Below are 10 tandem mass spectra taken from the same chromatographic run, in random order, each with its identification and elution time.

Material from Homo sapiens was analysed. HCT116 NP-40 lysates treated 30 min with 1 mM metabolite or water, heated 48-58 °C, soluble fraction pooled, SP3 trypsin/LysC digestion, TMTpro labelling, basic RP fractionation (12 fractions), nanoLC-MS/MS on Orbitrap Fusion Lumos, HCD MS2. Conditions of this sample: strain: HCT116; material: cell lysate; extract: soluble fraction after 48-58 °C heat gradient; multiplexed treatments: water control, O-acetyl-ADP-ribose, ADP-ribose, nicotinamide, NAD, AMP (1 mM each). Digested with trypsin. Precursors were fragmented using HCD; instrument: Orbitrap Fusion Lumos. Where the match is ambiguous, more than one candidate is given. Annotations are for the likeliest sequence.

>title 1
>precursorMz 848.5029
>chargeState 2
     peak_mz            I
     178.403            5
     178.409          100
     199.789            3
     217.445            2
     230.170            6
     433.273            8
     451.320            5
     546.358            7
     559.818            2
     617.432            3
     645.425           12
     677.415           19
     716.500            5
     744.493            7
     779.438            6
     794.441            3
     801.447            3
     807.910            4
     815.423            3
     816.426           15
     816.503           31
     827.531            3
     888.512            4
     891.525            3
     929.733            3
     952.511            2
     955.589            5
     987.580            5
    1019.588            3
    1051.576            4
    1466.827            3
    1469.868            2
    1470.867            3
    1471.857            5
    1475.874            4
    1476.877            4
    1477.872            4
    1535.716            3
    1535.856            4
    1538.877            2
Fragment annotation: y1+ +K[TMTpro] 451.320, y3+ +PE 677.415, y5+ +M[Oxidation]Q 952.511, y6+ +V 1051.576, b1+ +[TMTpro]-Q 433.273, b2+ +L 546.358, b3+ +V 645.425, b4+ +V 744.493, b5+ +M[Oxidation] 891.525, b6+ +Q 1019.588, y5-CH4SO+ 888.512, y6-CH4SO+ 987.580, b5-CH4SO+ 827.531, b6-CH4SO+ 955.589, a3+ 617.432, a4+ 716.500, p-CH4SO++ 816.503
First choice: [TMTpro]-QLVVM[Oxidation]QPEK[TMTpro], 0.99
RT: 23.9 min

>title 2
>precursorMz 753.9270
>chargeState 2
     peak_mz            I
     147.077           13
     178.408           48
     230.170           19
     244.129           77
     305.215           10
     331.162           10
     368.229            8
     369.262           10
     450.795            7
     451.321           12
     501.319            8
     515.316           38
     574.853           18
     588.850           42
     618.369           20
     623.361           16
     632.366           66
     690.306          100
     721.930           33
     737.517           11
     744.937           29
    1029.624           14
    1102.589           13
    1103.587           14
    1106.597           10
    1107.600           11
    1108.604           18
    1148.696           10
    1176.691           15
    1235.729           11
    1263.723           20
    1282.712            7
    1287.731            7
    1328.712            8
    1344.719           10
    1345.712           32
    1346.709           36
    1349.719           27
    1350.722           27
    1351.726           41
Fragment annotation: y1+ +Q 147.077, y2+ +P 244.129, y3+ +S 331.162, b1+ +[TMTpro]-K[TMTpro] 737.517, b3+ +YE 1029.624, b4+ +F 1176.691, b4++ 588.850, b5+ +S 1263.723, b5++ 632.366, b5-H2O++ 623.361, a4+ 1148.696, a5+ 1235.729, intact tag 305.215
First choice: [TMTpro]-K[TMTpro]YEFSPQ, 0.98
RT: 20.1 min

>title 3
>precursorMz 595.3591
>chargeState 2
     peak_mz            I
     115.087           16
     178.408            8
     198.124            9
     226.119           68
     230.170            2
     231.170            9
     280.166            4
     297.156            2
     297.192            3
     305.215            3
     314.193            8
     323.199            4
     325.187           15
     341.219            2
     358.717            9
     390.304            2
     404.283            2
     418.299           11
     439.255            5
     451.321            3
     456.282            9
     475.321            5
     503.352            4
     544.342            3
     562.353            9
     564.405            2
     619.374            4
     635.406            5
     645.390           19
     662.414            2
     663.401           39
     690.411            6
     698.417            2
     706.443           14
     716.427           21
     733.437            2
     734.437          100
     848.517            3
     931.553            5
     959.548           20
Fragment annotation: y2+ +VL 231.170, y4+ +PQ 456.282, b1+ +[TMTpro]-L 418.299, b2+ +G 475.321, b3+ +S 562.353, b4+ +T 663.401, b5+ +A 734.437, b7+ +PQ 959.548, y3-H2O+ 341.219, y4-NH3+ 439.255, b3-H2O+ 544.342, b4-H2O+ 645.390, b5-H2O+ 716.427, a1+ 390.304, a4+ 635.406, a5+ 706.443, a7+ 931.553, int. PQ-CO 198.124, int. PQ 226.119, int. APQ 297.156, int. PQV 325.187, intact tag 305.215
First choice: [TMTpro]-LGSTAPQVL, 0.99
RT: 53.8 min

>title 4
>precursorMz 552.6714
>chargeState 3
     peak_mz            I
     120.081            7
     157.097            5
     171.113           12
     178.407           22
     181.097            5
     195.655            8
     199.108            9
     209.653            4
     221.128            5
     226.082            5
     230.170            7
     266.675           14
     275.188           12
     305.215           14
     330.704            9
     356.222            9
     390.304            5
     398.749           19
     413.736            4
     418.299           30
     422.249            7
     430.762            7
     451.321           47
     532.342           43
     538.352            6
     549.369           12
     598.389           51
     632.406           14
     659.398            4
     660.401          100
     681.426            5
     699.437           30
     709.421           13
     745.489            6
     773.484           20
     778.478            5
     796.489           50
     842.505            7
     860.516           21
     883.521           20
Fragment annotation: y1+ +K[TMTpro] 451.321, y2+ +F 598.389, y3+ +T 699.437, y4+ +P 796.489, y4++ 398.749, y5+ +S 883.521, b1+ +[TMTpro]-L 418.299, b2+ +N 532.342, b3+ +Q 660.401, b4+ +I 773.484, b5+ +S 860.516, y3-H2O+ 681.426, y4-H2O+ 778.478, b5-H2O+ 842.505, a1+ 390.304, a3+ 632.406, a4+ 745.489, int. PT-CO 171.113, int. PT-H2O 181.097, int. PT 199.108, F immonium 120.081, intact tag 305.215
First choice: [TMTpro]-LNQISPTFK[TMTpro], 0.99
RT: 53.0 min

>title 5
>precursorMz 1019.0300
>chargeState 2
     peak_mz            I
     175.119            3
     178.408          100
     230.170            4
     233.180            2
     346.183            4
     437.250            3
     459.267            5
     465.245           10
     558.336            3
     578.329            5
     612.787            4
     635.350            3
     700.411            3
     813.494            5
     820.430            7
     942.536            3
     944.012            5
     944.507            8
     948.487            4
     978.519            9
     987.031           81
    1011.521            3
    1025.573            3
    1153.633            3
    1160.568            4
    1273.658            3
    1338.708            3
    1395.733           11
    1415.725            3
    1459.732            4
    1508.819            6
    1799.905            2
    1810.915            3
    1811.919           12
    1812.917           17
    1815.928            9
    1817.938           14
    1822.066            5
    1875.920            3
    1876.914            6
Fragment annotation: y1+ +R 175.119, y3+ +NG 346.183, y4+ +I 459.267, y5+ +V 558.336, y7+ +AA 700.411, y8+ +L 813.494, y9+ +E 942.536, y14+ 1459.732, b1+ +[TMTpro]-C[Carbamidomethyl] 465.245, b2+ +L 578.329, b3+ +G 635.350, b5+ +GQ 820.430, b6+ +Q 948.487, y10-CH4SO+ 1025.573, y11-CH4SO+ 1153.633, y13-CH4SO+ 1338.708, y14-CH4SO+ 1395.733, y15-CH4SO+ 1508.819, b8-CH4SO+ 1160.568, b9-CH4SO+ 1273.658, b11-CH4SO+ 1415.725, a1+ 437.250, p-CH4SO++ 987.031
First choice: [TMTpro]-C[Carbamidomethyl]LGGQQM[Oxidation]ELAAVINGR, 0.99
RT: 48.7 min

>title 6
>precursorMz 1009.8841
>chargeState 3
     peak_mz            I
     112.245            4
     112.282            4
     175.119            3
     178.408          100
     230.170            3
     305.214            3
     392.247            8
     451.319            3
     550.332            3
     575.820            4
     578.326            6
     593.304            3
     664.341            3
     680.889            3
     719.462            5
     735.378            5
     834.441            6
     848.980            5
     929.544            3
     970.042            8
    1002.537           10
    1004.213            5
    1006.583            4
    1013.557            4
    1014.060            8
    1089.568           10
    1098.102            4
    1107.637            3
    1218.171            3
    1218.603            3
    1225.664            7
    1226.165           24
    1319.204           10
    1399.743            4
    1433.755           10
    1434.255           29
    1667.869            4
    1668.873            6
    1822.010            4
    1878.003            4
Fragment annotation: y1+ +R 175.119, y5+ 593.304, y6+ +A 664.341, y7+ +A 735.378, y8+ +V 834.441, y10+ +PA 1002.537, y11+ +S 1089.568, y12+ +E 1218.603, y17+ 1667.869, y19+ +PL 1878.003, y24++ 1225.664, b1+ +[TMTpro]-S 392.247, b2+ +W 578.326, b7++ 575.820, b9++ +PL 680.889, b13++ 848.980, b15++ +IE 970.042, b16++ +S 1013.557, b21++ 1218.171, a2+ 550.332, p-NH3+++ 1004.213, intact tag 305.214, b16++ isotope 1014.060, y17+ isotope 1668.873
First choice: [TMTpro]-SWPGYVRPLPPAAIESPAVAAPAYSR, 0.99
RT: 74.7 min

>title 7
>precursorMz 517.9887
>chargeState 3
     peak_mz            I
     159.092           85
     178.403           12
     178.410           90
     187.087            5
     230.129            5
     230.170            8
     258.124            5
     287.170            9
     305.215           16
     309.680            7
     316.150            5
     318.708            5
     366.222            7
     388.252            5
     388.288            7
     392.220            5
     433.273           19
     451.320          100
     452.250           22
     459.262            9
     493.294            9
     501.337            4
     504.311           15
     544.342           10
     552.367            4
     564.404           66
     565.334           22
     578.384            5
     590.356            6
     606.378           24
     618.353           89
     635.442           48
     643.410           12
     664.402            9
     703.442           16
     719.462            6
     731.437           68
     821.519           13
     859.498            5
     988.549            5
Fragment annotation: y1+ +K[TMTpro] 451.320, y2+ +L 564.404, y3+ +A 635.442, y4+ +W 821.519, b1+ +[TMTpro]-Q 433.273, b2+ +A 504.311, b3+ +N 618.353, b4+ +I 731.437, b6+ +WA 988.549, a3+ 590.356, a4+ 703.442, int. WA-CO 230.129, int. WA 258.124, W immonium 159.092, intact tag 305.215
First choice: [TMTpro]-QANIWALK[TMTpro], 0.99
RT: 58.5 min

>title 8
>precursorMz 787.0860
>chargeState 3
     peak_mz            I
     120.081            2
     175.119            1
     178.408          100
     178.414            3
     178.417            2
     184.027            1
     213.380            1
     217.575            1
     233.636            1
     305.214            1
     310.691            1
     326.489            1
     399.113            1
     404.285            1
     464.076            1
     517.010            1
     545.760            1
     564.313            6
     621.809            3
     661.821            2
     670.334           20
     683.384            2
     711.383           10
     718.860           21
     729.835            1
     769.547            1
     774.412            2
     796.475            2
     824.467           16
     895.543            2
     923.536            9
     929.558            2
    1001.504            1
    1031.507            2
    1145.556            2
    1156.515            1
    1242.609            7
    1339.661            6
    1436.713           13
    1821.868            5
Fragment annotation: y1+ +R 175.119, y7+ 774.412, y9+ +QE 1031.507, y10+ +N 1145.556, y11+ +P 1242.609, y11++ 621.809, y12+ +P 1339.661, y12++ 670.334, y13+ +P 1436.713, y13++ 718.860, b1+ +[TMTpro]-V 404.285, b2+ +C[Carbamidomethyl] 564.313, b3+ +F 711.383, b4+ +L 824.467, b5+ +V 923.536, y12-NH3++ 661.821, a3+ 683.384, a4+ 796.475, a5+ 895.543, F immonium 120.081, intact tag 305.214
First choice: [TMTpro]-VC[Carbamidomethyl]FLVPPPNQEAQEAVTR, 0.99
RT: 65.8 min

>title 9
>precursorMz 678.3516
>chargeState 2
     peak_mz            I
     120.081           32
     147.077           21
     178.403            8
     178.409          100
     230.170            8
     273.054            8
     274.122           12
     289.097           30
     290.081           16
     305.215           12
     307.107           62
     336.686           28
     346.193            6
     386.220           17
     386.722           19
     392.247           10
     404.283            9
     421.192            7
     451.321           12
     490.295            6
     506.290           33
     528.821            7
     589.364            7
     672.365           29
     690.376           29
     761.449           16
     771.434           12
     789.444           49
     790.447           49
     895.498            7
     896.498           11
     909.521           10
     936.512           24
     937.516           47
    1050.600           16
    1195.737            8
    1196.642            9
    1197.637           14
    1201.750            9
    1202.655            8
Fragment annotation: y1+ +Q 147.077, y2+ +C[Carbamidomethyl] 307.107, b1+ +[TMTpro]-S 392.247, b2+ +N 506.290, b4+ +PS 690.376, b5+ +V 789.444, b6+ +F 936.512, y2-H2O+ 289.097, y2-NH3+ 290.081, b4-H2O+ 672.365, b5-H2O+ 771.434, a5+ 761.449, int. FLC[Carbamidomethyl] 421.192, F immonium 120.081, intact tag 305.215, b5+ isotope 790.447
First choice: [TMTpro]-SNPSVFLC[Carbamidomethyl]Q, 0.99
RT: 43.9 min

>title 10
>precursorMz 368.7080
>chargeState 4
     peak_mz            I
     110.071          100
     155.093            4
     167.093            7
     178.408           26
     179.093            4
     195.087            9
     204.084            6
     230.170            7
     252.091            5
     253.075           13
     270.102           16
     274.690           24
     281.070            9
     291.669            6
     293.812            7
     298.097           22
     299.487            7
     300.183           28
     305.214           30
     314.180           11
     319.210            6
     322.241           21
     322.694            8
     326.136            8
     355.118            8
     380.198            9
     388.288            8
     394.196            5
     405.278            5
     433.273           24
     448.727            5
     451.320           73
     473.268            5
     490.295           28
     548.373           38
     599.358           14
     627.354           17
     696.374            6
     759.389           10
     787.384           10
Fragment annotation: y1+ +K[TMTpro] 451.320, y2+ +P 548.373, y2++ 274.690, b1+ +[TMTpro]-Q 433.273, b2+ +G 490.295, b3+ +H 627.354, b3++ 314.180, b4+ +C[Carbamidomethyl] 787.384, b4++ 394.196, b2-NH3+ 473.268, a1+ 405.278, a3+ 599.358, a4+ 759.389, int. GH-CO 167.093, int. GH 195.087, int. HC[Carbamidomethyl]-CO 270.102, int. HC[Carbamidomethyl] 298.097, int. GHC[Carbamidomethyl] 355.118, H immonium 110.071, intact tag 305.214
First choice: [TMTpro]-QGHC[Carbamidomethyl]HPK[TMTpro], 0.99
RT: 7.4 min